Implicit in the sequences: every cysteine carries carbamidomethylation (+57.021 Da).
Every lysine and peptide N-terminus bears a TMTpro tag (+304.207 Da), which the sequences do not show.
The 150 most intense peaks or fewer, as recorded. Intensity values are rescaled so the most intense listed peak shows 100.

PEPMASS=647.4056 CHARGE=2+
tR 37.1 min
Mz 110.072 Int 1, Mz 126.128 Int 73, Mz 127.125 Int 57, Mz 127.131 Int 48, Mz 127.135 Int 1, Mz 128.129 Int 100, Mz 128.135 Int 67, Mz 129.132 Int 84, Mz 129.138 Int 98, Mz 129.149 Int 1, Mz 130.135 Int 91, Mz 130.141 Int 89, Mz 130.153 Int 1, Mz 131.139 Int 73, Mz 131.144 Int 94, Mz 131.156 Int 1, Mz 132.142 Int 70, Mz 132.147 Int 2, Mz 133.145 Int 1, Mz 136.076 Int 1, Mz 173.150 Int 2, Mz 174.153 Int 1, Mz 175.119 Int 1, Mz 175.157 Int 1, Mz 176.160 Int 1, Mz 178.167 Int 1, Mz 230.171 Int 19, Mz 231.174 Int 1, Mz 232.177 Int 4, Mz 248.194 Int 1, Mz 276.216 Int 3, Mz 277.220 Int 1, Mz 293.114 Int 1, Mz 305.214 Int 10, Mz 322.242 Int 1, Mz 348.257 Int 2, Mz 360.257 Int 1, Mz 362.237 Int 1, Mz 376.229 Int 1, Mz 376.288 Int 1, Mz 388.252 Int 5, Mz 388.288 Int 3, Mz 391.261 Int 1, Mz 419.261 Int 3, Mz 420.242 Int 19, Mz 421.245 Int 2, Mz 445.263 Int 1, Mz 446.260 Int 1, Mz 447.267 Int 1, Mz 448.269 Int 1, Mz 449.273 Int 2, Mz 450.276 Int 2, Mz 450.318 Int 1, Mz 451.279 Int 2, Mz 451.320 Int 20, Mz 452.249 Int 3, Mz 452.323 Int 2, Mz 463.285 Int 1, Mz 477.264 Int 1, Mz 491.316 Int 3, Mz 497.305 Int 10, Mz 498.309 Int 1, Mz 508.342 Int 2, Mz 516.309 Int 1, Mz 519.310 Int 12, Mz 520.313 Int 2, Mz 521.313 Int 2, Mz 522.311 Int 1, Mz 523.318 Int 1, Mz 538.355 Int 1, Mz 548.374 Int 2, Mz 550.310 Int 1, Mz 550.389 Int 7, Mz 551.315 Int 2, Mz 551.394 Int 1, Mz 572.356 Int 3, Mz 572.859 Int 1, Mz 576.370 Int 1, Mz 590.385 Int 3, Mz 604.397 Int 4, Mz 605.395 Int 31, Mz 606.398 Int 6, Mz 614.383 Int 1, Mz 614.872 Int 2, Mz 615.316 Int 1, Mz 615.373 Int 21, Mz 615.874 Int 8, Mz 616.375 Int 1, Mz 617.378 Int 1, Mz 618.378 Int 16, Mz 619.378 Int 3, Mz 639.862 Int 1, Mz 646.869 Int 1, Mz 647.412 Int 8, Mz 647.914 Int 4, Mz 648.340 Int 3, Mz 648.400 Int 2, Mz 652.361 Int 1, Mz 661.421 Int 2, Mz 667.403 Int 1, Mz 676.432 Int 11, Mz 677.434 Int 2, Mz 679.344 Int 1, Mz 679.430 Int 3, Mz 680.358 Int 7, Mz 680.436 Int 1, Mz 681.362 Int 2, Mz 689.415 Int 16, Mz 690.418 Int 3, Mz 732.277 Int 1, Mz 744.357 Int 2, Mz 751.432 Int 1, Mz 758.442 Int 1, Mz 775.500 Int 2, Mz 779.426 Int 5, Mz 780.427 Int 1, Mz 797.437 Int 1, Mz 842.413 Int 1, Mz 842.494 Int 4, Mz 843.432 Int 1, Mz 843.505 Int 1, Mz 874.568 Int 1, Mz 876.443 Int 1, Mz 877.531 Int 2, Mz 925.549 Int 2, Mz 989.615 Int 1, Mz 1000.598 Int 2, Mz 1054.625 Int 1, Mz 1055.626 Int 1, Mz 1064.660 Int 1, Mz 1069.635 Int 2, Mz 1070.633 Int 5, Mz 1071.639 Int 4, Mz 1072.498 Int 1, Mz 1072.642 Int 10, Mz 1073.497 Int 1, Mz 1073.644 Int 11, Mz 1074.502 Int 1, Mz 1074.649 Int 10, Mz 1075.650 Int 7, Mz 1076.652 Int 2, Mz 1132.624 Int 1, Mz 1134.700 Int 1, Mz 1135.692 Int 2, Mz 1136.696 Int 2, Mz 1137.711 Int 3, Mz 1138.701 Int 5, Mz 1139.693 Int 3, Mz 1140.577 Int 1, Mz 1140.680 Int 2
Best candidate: DVVAPGK [99%]
PTMs: only the fixed ones
Theoretical neutral mass: 1292.7949 Da
Cleavages seen: 6 of 6
Observed mass: 1292.797 Da
Residues the ladder does not order: none
Ions assigned: {"451.32": "y1", "508.34": "y2", "605.40": "y3", "676.43": "y4", "775.50": "y5", "388.25": "y5^2", "874.57": "y6", "420.24": "b1", "519.31": "b2", "618.38": "b3", "689.42": "b4", "491.32": "a2", "590.39": "a3", "661.42": "a4", "305.21": "intact tag", "126.13": "tag reporter", "127.13": "tag reporter", "127.13": "tag reporter", "127.14": "tag reporter", "128.13": "tag reporter", "128.14": "tag reporter", "129.13": "tag reporter", "129.14": "tag reporter", "130.14": "tag reporter", "130.14": "tag reporter", "131.14": "tag reporter", "131.14": "tag reporter", "132.14": "tag reporter", "132.15": "tag reporter", "133.15": "tag reporter", "421.25": "b1+i", "452.32": "y1+i", "520.31": "b2+i", "521.31": "b2+2i", "522.31": "b2+3i", "606.40": "y3+i", "619.38": "b3+i", "677.43": "y4+i", "690.42": "b4+i"}

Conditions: Sample origin: Arabidopsis thaliana. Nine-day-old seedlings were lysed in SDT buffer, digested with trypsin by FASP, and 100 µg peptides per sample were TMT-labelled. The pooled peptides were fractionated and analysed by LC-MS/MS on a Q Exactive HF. Recorded for this sample: material: seedlings; medium: MS solid medium. The peptides result from digestion with trypsin. Peptides were fragmented with HCD and the spectra were recorded on Q Exactive HF.